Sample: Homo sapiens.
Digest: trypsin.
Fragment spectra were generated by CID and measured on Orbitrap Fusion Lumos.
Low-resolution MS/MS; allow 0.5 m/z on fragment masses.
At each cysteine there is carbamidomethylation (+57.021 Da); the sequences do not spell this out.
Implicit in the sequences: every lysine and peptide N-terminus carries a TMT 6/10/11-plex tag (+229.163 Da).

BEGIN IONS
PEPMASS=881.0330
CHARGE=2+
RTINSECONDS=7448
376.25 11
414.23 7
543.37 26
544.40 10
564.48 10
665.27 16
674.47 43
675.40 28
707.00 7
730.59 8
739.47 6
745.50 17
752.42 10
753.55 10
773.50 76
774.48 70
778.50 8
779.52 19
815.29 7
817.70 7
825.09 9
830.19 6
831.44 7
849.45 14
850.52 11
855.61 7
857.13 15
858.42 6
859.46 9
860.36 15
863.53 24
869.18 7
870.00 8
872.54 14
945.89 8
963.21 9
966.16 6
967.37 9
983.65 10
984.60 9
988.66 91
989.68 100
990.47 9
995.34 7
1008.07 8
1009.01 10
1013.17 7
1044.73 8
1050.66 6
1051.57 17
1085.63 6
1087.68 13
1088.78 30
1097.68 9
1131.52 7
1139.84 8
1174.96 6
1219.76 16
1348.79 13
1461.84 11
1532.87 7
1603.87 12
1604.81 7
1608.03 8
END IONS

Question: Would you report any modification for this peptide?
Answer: No.

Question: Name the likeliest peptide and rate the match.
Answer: ALEMVPLLTSTK
Reliability: firm, 99%

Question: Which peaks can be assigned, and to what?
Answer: [(376.25, "y1"), (564.48, "y3"), (778.50, "y5"), (988.66, "y7"), (1087.68, "y8"), (414.23, "b2"), (543.37, "b3"), (773.50, "b5"), (983.65, "b7"), (745.50, "a5"), (674.47, "b4 or y10^2")]